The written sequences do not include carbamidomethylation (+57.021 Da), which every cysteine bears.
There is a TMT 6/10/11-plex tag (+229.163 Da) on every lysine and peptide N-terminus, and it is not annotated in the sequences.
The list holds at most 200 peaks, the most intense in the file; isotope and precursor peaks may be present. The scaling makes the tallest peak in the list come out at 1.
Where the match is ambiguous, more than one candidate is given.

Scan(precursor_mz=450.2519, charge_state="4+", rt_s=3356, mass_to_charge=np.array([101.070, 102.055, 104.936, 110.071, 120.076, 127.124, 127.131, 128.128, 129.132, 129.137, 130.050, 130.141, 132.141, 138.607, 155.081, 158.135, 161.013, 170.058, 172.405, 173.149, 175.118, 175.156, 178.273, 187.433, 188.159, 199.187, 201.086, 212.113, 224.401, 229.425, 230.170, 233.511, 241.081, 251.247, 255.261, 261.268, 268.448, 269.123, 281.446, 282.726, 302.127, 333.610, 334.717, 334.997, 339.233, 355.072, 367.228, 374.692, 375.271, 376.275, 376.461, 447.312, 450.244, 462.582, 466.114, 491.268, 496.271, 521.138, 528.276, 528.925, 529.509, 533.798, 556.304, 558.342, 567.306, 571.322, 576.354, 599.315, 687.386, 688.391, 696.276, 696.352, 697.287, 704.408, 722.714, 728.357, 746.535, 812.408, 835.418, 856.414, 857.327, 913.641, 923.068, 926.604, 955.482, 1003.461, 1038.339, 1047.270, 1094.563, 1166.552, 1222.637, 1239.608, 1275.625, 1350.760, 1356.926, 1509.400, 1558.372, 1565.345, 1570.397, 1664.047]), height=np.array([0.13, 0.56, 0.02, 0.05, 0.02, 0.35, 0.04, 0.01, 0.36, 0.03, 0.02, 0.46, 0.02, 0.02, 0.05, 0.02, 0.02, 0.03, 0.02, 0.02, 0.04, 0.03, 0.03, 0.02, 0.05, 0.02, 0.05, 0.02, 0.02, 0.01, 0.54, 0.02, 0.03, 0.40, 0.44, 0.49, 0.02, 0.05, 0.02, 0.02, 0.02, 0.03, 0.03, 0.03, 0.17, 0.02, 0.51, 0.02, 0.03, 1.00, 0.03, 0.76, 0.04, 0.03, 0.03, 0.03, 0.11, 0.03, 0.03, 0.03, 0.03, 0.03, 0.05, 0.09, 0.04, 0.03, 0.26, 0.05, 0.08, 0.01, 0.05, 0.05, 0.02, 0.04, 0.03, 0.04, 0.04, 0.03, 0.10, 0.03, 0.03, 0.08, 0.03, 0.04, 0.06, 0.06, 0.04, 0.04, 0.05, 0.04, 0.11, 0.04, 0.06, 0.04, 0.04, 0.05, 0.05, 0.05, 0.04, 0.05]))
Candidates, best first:
* HEAERLEQEAK 99%
Molecular formula: C71[13C]8H130N20[15N]2O25; Share of listed intensity explained: 61%; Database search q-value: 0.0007; Stretches of unproven order: R5-E7
Identified fragments:
101.070: Imm-Q
102.055: Imm-E
110.071: Imm-H
127.124: reporter ion
127.131: reporter ion
128.128: reporter ion
129.132: reporter ion
129.137: reporter ion
130.141: reporter ion
201.086: int(EA)
230.170: tag ion
339.233: a_1
367.228: b_1
376.275: y_1
447.312: y_2
496.271: b_2
528.276: int(ERLE)
558.342: y_3-H2O
567.306: b_3
576.354: y_3
687.386: y_4-NH3
688.391: y_4-NH3 M+1
696.352: b_4
704.408: y_4
835.418: b_5-NH3
1222.637: b_8

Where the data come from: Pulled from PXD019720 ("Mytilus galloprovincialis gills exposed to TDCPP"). Sample from Mytilus galloprovincialis. The sample: run type: fraction series; material: gills; mixed conditions: control, solvent control (acetone) and TDCPP 10 µg/L at 7 and 28 days; extract: high pH reversed-phase peptide fraction; fraction: fraction 1. Protease: trypsin. Instrument used: LTQ Orbitrap Elite.